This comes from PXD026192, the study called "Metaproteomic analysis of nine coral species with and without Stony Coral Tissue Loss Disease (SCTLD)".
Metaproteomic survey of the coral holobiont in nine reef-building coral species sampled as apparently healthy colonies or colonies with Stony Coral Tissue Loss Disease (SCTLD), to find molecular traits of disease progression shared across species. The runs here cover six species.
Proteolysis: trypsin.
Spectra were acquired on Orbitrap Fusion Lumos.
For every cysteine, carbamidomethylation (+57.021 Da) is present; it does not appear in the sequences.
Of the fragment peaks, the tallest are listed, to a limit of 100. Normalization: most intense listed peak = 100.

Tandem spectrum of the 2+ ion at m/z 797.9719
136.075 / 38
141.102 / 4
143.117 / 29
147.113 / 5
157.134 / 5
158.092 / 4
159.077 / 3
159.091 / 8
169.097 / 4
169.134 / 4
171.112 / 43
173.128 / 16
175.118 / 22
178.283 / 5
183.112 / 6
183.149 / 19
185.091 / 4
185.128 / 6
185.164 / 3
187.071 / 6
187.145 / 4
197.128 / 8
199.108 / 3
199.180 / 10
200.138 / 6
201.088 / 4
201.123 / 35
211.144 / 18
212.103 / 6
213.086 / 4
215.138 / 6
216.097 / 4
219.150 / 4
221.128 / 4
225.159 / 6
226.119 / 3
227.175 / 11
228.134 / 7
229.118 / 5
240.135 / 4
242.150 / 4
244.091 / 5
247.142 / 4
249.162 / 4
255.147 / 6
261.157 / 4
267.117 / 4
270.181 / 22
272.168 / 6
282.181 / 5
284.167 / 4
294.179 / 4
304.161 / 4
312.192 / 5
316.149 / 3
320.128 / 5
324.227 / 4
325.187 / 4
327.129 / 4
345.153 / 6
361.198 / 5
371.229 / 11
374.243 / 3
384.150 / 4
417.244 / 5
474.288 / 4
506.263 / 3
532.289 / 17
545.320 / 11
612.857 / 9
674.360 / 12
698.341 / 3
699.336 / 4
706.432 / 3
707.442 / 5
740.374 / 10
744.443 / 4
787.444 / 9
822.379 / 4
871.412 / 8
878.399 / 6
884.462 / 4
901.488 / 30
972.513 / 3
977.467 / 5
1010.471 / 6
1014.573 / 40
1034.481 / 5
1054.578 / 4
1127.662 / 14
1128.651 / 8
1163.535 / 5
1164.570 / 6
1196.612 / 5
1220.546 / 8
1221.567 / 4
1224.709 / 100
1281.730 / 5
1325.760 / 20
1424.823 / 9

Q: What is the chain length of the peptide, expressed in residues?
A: It has 14 residues.

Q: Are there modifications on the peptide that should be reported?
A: The answer is no.

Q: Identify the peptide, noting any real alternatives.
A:
* AVVTPIINLEALWR, 0.99

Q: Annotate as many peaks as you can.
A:
mz,ion
175.118,y(1)
361.198,y(2)
474.288,y(3)
545.320,y(4)
674.360,y(5)
787.444,y(6)
901.488,y(7)
1014.573,y(8)
1127.662,y(9)
1224.709,y(10)
612.857,y(10)(2+)
1325.760,y(11)
1424.823,y(12)
171.112,b(2)
270.181,b(3)
371.229,b(4)
158.092,y(1)-NH3
884.462,y(7)-NH3
143.117,a(2)
157.134,int. AL-CO
183.149,int. PI-CO
185.128,int. AL
199.108,int. TP
199.180,int. II-CO
200.138,int. IN-CO
201.088,int. EA
211.144,int. PI
227.175,int. II
228.134,int. IN
294.179,int. TPI-H2O
312.192,int. TPI
324.227,int. PII
159.091,immonium W
Probable co-eluting peptide: TVDPNGDGVVSMGEYM(ox)AFMISR (3+), giving b(2) 201.123, b(3) 316.149, y(7) 871.412, y(8) 1034.481, y(10) 1220.546